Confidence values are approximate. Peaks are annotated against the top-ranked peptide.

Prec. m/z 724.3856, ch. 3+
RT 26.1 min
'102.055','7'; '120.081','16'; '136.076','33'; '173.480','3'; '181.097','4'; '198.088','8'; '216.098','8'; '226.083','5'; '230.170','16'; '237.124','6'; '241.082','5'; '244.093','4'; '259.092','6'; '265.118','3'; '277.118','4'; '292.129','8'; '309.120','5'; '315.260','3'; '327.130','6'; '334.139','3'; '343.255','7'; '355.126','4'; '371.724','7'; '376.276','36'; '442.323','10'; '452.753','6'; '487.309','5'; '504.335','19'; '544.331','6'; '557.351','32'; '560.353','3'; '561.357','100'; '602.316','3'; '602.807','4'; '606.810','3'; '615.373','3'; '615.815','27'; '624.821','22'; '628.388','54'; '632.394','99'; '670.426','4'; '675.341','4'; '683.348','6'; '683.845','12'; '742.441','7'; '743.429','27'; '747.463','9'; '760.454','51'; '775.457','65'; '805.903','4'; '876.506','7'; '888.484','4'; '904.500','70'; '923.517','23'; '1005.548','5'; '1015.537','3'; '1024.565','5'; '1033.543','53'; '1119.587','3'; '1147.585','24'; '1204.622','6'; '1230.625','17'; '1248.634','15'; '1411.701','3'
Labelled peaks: 376.276: y1; 504.335: y2; 561.357: y3; 632.394: y4; 760.454: y5; 923.517: y6; 1024.565: y7; 343.255: b1; 442.323: b2; 557.351: b3; 628.388: b4; 775.457: b5; 904.500: b6; 1033.543: b7; 1147.585: b8; 1248.634: b9; 1411.701: b10; 487.309: y2-NH3; 544.331: y3-NH3; 615.373: y4-NH3; 743.429: y5-NH3; 1015.537: b7-H2O; 1230.625: b9-H2O; 315.260: a1; 747.463: a5; 876.506: a6; 1005.548: a7; 1119.587: a8; 198.088: int NT-H2O; 216.098: int NT; 226.083: int EN-H2O; 237.124: int TY-CO; 241.082: int EE-H2O; 244.093: int EN; 259.092: int EE; 265.118: int TY; 277.118: int FE; 292.129: int YQ; 334.139: int DAF; 102.055: imm(E); 120.081: imm(F); 136.076: imm(Y); 230.170: intact tag
Proposed sequence: (tmt)-LVDAFEENTYQAGQK(tmt) (prob. 0.99)
PTMs: a TMT 6/10/11-plex tag on the N-terminus and a TMT 6/10/11-plex tag on K15
Calculated monoisotopic mass: 2170.1312 Da
Precursor error: +1.7 ppm
Backbone bonds with an ion: 14 of 14
Order taken from the database: none

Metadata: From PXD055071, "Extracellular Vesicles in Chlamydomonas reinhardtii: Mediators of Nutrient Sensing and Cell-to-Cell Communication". The sample was obtained from Chlamydomonas reinhardtii. Digestion: trypsin. Data were collected with HCD fragmentation on Orbitrap Fusion.